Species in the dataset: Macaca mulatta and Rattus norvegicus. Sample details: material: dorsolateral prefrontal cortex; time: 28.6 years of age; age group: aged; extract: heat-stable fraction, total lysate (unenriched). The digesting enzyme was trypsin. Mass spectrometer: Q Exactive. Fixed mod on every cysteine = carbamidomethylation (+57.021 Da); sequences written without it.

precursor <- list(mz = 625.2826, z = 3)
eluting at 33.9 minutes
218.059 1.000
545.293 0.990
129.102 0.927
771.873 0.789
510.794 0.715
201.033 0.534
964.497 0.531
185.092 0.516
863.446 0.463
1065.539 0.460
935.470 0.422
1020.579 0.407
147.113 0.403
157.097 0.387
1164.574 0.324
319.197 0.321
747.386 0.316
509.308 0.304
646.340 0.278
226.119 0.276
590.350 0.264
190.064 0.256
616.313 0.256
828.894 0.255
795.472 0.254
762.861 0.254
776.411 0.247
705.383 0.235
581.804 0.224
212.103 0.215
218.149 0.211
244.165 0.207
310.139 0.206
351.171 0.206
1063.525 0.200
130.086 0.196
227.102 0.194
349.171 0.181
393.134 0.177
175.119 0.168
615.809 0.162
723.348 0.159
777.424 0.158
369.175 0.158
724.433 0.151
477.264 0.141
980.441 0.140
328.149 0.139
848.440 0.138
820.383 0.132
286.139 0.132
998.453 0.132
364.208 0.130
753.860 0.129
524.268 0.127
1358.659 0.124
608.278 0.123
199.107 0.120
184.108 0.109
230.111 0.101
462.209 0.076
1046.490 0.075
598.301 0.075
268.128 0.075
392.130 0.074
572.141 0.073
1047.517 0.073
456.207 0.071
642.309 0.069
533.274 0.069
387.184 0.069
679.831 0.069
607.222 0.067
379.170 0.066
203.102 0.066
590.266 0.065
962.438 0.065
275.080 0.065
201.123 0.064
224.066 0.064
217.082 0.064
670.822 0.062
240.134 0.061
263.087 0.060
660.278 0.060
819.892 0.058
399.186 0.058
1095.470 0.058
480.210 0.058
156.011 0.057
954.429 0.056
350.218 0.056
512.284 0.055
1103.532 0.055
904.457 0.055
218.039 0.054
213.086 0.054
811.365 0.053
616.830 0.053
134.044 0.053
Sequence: GCNPSGHTQSTTTPETAK (confident, 99%)
Mods: only the fixed ones; Molecular formula: C74H120N24O31S; Explained intensity: 43%; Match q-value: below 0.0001; Observed mass: 1872.826 Da
Matched peaks: 129.102 y1-H2O, 130.086 y1-NH3, 147.113 y1, 190.064 a2, 201.123 y2-NH3, 218.059 b2, 218.149 y2, 310.139 int(TPE-H2O), 319.197 y3, 328.149 int(TPE), 379.170 int(PSGH), 399.186 int(PETA), 545.293 y5, 608.278 int(PSGHTQ), 642.309 y12-H2O²⁺, 646.340 y6, 670.822 y13-H2O²⁺, 679.831 y13²⁺, 723.348 y14²⁺, 747.386 y7, 762.861 y15-H2O²⁺, 771.873 y15²⁺, 819.892 y16-H2O²⁺, 820.383 y16-NH3²⁺, 828.894 y16²⁺, 848.440 y8, 935.470 y9, 1046.490 y10-NH3, 1063.525 y10, 1164.574 y11, 1358.659 y13
Probably mixed in: SPTTSADLKSDK [z=2] - 185.092 b2, 286.139 b3, 349.171 y3, 387.184 b4, 477.264 y4, 590.350 y5, 660.278 b7, 776.411 y7, 863.446 y8, 964.497 y9, 1065.539 y10